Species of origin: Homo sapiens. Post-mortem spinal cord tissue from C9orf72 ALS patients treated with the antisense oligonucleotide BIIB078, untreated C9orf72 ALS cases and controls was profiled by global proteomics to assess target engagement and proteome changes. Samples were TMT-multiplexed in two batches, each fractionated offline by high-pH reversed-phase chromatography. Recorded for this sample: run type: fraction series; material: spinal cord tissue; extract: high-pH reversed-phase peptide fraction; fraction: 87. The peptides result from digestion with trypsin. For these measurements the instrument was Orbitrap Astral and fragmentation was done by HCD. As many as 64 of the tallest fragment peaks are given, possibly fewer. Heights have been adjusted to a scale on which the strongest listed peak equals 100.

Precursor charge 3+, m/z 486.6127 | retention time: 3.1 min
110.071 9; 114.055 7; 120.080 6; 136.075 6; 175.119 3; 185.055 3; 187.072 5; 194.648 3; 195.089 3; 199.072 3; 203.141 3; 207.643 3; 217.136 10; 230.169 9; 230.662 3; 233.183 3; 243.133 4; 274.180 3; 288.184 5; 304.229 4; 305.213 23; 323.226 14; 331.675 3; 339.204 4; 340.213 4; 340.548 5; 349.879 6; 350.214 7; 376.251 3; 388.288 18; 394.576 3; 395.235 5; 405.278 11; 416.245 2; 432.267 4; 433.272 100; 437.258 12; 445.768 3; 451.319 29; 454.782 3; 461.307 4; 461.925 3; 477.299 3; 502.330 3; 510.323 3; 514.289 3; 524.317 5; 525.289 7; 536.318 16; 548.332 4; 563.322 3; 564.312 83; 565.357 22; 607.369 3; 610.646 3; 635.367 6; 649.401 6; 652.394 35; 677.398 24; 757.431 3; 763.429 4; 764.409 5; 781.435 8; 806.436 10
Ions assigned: 243.133 = internal LE | 305.213 = tag ion | 405.278 = a1 | 433.272 = b1 | 451.319 = y1 | 536.318 = a2 | 548.332 = y2-NH3 | 564.312 = b2 | 565.357 = y2 | 635.367 = y3-NH3 | 649.401 = a3 | 652.394 = y3 | 677.398 = b3 | 763.429 = y4-H2O | 764.409 = y4-NH3 | 781.435 = y4 | 806.436 = b4
Top hit: [+304.2071]-QMLESNK[+304.2071] 99%
Modifications: a TMTpro tag on the N-terminus and a TMTpro tag on K7
Chemical formula: C50[13C]14H110N12[15N]4O19S
Precursor mass error: -2.9 ppm
Intensity explained: 63%
Bond coverage: 6 of 6
Protein match: AP-3 complex subunit beta-1 (AP3B1, O00203)
Taxon: Homo sapiens
Neutral mass: 1456.816 Da